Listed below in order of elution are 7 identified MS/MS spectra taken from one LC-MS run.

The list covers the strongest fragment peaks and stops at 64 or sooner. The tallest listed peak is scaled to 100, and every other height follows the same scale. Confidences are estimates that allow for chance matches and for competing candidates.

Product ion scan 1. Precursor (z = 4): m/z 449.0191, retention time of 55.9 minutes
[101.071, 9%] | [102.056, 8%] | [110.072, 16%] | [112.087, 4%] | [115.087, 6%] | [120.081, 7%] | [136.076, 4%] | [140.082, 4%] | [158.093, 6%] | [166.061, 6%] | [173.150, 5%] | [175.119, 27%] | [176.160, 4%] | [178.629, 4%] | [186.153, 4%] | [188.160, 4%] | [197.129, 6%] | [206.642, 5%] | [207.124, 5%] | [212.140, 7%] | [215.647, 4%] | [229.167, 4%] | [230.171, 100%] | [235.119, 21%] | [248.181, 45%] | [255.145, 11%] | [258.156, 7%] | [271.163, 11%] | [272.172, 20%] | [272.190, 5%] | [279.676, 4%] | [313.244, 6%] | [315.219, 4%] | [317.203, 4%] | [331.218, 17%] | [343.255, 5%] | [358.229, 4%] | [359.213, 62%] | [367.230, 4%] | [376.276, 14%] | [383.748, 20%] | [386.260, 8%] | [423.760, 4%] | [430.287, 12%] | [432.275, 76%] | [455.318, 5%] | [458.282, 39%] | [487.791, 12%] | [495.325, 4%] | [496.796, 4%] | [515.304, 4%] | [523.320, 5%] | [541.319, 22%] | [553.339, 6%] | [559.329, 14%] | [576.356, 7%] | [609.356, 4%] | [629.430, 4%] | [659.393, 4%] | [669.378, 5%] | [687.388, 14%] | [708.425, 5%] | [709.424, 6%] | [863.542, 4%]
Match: [TMT6plex]-EVTQLEPHK[TMT6plex]PR isolated at M+1
Match confidence: 99%
Peak labels: 101.071 (imm(Q)), 102.056 (imm(E)), 110.072 (imm(H)), 112.087 (imm(R-NH3)), 158.093 (y1-NH3+), 175.119 (y1+), 207.124 (int(PH-CO)), 230.171 (cleaved tag), 235.119 (int(PH)), 255.145 (y2-NH3+), 272.172 (y2+), 315.219 (y3++), 331.218 (a1+), 359.213 (b1+), 383.748 (y4++), 423.760 (y5-NH3++), 430.287 (a2+), 432.275 (y5++), 455.318 (int(K[TMT6plex]P)), 458.282 (b2+), 487.791 (y6-H2O++), 495.325 (int(HK[TMT6plex])), 496.796 (y6++), 541.319 (b3-H2O+), 553.339 (y7++), 559.329 (b3+), 629.430 (y3+), 659.393 (a4+), 669.378 (b4-H2O+), 687.388 (b4+), 708.425 (y10-H2O++), 863.542 (y5+)

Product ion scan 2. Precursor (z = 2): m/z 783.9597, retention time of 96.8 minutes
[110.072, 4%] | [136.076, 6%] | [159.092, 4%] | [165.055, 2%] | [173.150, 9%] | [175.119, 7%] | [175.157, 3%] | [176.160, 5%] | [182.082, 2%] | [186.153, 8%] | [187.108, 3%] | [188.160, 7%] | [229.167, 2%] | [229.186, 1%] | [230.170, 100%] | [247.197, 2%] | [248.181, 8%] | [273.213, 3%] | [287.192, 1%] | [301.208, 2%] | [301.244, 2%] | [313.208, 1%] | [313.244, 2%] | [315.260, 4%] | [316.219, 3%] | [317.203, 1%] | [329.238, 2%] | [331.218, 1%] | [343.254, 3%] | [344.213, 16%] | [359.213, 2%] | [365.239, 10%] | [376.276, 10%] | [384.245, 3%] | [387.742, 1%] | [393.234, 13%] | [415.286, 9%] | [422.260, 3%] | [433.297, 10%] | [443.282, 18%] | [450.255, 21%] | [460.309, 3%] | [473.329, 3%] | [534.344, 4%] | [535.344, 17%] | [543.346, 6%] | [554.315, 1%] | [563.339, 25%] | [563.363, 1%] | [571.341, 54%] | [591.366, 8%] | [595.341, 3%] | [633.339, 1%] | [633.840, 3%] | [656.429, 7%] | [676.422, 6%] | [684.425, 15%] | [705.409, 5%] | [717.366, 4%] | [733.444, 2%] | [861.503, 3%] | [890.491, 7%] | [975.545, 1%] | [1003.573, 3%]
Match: [TMT6plex]-YGLIGQNGTGK[TMT6plex] isolated at M+1
Match confidence: 99%
Peak labels: 136.076 (imm(Y)), 230.170 (cleaved tag), 365.239 (a1+), 376.276 (y1+), 393.234 (b1+), 415.286 (y2-H2O+), 422.260 (a2+), 433.297 (y2+), 450.255 (b2+), 534.344 (y3+), 535.344 (a3+), 563.339 (b3+), 591.366 (y4+), 676.422 (b4+), 705.409 (y5+), 733.444 (b5+), 861.503 (b6+), 890.491 (y7+), 975.545 (b7+), 1003.573 (y8+)

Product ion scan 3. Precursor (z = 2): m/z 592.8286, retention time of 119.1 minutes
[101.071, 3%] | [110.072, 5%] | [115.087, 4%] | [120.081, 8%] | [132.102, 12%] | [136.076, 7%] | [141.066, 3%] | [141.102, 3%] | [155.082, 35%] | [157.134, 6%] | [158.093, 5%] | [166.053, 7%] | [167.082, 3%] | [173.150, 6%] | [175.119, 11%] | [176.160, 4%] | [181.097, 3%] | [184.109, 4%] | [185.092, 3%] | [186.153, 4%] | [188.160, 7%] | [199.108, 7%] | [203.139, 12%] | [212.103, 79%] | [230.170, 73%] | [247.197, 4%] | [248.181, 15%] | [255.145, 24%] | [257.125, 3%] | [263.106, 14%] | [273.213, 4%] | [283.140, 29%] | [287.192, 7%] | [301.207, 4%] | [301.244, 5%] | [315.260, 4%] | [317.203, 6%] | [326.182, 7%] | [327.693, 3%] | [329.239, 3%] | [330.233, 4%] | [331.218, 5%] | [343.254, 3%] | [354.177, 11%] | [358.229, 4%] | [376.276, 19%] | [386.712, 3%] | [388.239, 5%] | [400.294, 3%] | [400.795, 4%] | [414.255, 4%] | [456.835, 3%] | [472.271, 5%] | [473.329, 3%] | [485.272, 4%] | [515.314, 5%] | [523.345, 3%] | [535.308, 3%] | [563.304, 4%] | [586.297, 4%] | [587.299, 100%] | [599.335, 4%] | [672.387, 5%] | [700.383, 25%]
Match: [TMT6plex]-GAGGDIPGGAAL
Match confidence: 99%
Peak labels: 132.102 (y1+), 203.139 (y2+), 212.103 (int(PGG)), 230.170 (cleaved tag), 257.125 (int(GGAA)), 283.140 (int(PGGA)), 287.192 (b1+), 330.233 (a2+), 354.177 (int(PGGAA)), 358.229 (b2+), 472.271 (b4+), 485.272 (y6+), 587.299 (b5+), 672.387 (a6+), 700.383 (b6+)

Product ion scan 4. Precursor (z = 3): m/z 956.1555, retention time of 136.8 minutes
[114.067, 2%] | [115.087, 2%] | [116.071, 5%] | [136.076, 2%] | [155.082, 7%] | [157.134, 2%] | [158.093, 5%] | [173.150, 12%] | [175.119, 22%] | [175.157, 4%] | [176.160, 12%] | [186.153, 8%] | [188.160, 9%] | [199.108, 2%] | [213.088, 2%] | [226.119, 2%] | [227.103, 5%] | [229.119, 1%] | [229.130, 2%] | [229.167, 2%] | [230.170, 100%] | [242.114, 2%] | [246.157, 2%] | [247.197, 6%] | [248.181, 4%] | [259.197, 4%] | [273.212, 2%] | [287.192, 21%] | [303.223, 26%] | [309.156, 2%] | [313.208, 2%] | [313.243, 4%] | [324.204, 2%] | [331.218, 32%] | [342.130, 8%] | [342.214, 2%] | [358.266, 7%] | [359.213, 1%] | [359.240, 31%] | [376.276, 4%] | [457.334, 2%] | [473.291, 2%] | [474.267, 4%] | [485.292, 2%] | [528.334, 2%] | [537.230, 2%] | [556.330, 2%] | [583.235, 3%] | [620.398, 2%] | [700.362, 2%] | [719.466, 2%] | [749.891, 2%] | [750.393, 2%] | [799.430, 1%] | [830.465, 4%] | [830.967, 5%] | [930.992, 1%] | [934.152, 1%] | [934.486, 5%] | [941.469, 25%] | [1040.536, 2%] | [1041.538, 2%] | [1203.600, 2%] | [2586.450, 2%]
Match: [TMT6plex]-TPGAM[Oxidation]EEEDK[TMT6plex]VYVPGSPEDLAR isolated at M+2
Match confidence: 99%
Peak labels: 136.076 (imm(Y)), 158.093 (y1-NH3+), 175.119 (y1+), 226.119 (int(PGA)), 229.130 (y2-NH3+), 230.170 (cleaved tag), 242.114 (int(PGS)), 246.157 (y2+), 303.223 (a1+), 331.218 (b1+), 342.130 (int(PED)), 342.214 (y3-NH3+), 359.240 (y3+), 474.267 (y4+), 485.292 (b3+), 528.334 (a4+), 556.330 (b4+), 583.235 (int(PGSPED)), 620.398 (int(K[TMT6plex]VY)), 700.362 (y6+), 719.466 (int(K[TMT6plex]VYV)), 830.465 (y13++), 830.967 (y13++ isotope), 934.152 (precursor-CH4SO+++), 934.486 (precursor-CH4SO+++ isotope), 941.469 (y9+), 1040.536 (y10+), 1041.538 (y10+ isotope), 1203.600 (y11+)

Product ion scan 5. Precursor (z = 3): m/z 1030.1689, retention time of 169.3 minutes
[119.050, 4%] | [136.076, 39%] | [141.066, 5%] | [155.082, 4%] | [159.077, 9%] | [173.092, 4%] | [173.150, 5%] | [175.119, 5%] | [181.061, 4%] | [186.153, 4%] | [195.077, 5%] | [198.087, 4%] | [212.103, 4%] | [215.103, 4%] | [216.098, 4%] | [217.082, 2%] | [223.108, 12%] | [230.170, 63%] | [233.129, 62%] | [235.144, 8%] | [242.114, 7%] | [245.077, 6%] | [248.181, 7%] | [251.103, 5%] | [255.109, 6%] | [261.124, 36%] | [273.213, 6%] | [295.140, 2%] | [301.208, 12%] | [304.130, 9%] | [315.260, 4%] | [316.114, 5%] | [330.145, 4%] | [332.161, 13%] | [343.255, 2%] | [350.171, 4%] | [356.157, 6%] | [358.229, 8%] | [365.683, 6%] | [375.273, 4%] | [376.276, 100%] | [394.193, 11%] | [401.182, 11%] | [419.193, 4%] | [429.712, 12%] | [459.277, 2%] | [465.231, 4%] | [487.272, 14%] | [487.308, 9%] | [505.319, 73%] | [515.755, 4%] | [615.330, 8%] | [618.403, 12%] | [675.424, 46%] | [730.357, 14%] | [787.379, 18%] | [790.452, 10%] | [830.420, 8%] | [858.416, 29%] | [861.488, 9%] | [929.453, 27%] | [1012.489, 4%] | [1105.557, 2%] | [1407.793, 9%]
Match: [TMT6plex]-AGEQDGAATGTNPYASYVDEADGLEK[TMT6plex] isolated at M+1
Match confidence: 99%
Peak labels: 136.076 (imm(Y)), 141.066 (int(TG-H2O)), 155.082 (int(AT-H2O)), 159.077 (int(TG)), 173.092 (int(AT)), 198.087 (int(TN-H2O)), 212.103 (int(NP)), 215.103 (int(VD)), 216.098 (int(TN)), 217.082 (int(DE-CO)), 223.108 (int(SY-CO)), 230.170 (cleaved tag), 233.129 (int(PY-CO)), 245.077 (int(DE)), 251.103 (int(SY)), 261.124 (int(PY)), 273.213 (a1+), 301.208 (b1+), 316.114 (int(DEA)), 332.161 (int(PYA)), 350.171 (int(SYV)), 358.229 (b2+), 376.276 (y1+), 419.193 (int(PYAS)), 459.277 (a3+), 487.272 (b3+), 487.308 (y2-H2O+), 505.319 (y2+), 615.330 (b4+), 618.403 (y3+), 675.424 (y4+), 730.357 (b5+), 787.379 (b6+), 790.452 (y5+), 830.420 (a7+), 858.416 (b7+), 861.488 (y6+), 929.453 (b8+), 1012.489 (b9-H2O+), 1105.557 (y8+)

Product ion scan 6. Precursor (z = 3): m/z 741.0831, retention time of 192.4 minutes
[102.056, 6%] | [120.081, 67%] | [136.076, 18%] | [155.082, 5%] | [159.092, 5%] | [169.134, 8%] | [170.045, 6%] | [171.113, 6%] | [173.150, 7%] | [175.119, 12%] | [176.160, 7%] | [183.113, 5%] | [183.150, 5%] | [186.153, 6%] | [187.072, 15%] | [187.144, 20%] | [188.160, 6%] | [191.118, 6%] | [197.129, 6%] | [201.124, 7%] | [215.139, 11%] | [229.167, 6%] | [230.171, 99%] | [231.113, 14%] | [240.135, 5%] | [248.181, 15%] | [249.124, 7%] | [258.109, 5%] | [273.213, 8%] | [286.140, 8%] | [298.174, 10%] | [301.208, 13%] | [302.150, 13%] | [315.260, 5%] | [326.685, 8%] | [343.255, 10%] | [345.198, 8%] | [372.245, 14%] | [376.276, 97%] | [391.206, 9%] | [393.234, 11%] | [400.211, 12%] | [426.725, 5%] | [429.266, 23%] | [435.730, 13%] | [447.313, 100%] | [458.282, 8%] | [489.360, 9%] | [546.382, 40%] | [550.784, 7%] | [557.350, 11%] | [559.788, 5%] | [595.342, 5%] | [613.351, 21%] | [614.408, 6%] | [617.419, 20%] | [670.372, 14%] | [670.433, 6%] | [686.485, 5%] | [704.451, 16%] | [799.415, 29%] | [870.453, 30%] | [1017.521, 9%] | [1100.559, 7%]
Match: [TMT6plex]-AAGPSGEAFTLGDLSAVAK[TMT6plex] isolated at M+1
Match confidence: 99%
Peak labels: 102.056 (imm(E)), 120.081 (imm(F)), 155.082 (int(GP)), 171.113 (int(LG)), 183.113 (int(LS-H2O)), 187.072 (int(GE)), 187.144 (int(TL-CO)), 197.129 (int(TL-H2O)), 201.124 (int(LS)), 215.139 (int(TL)), 230.171 (cleaved tag), 231.113 (int(FT-H2O)), 249.124 (int(FT)), 258.109 (int(GEA)), 273.213 (a1+), 286.140 (int(LGD)), 301.208 (b1+), 372.245 (b2+), 376.276 (y1+), 429.266 (b3+), 447.313 (y2+), 546.382 (y3+), 595.342 (b5-H2O+), 613.351 (b5+), 617.419 (y4+), 670.372 (b6+), 704.451 (y5+), 799.415 (b7+), 870.453 (b8+), 1017.521 (b9+), 1100.559 (b10-H2O+)

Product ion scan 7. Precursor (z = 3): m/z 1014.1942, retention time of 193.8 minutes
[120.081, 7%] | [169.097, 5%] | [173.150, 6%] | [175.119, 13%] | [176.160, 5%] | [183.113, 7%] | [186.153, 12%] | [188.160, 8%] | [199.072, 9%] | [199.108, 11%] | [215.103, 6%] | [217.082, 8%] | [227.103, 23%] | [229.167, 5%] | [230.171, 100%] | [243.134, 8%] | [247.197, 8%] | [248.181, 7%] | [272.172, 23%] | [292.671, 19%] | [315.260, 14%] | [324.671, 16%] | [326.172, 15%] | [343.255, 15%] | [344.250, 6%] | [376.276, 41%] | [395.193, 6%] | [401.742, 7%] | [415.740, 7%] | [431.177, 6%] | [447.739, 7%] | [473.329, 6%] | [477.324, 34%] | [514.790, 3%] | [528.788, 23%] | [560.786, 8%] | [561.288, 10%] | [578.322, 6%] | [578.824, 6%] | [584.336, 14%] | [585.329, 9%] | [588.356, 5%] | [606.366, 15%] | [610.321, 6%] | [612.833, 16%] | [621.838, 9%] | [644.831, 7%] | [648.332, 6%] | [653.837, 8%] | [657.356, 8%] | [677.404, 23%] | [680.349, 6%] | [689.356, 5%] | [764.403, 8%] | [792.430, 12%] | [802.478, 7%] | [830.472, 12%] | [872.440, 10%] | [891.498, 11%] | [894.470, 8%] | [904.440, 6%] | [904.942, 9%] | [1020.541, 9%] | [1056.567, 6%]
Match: [TMT6plex]-RM[Oxidation]DFVPEVSAVDTDVIEVDAETK[TMT6plex] isolated at M+1
Match confidence: 99%
Peak labels: 120.081 (imm(F)), 230.171 (cleaved tag), 324.671 (b3++), 326.172 (int(VPE)), 376.276 (y1+), 431.177 (int(VDTD)), 447.739 (b5++), 477.324 (y2+), 560.786 (b7++), 561.288 (b7++ isotope), 584.336 (b3-CH4SO+), 588.356 (y3-H2O+), 606.366 (y3+), 610.321 (b8++), 644.831 (b9-H2O++), 648.332 (b3+), 653.837 (b9++), 677.404 (y4+), 680.349 (b10-H2O++), 689.356 (b10++), 792.430 (y5+), 830.472 (b5-CH4SO+), 891.498 (y6+), 894.470 (b5+), 904.440 (b14++), 904.942 (b14++ isotope), 1020.541 (y7+), 1056.567 (b7-CH4SO+)

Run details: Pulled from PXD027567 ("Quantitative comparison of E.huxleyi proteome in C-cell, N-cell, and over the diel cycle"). Material from Emiliania huxleyi was analysed. Quantitative TMT proteomics of whole-cell Emiliania huxleyi proteome over a 24 hour light/dark cycle, and comparing calcifying C-cells with non-calcifying N-cells. The design samples time points across the diel cycle. Digest: trypsin. MS/MS on Q Exactive HF, fragmentation by HCD.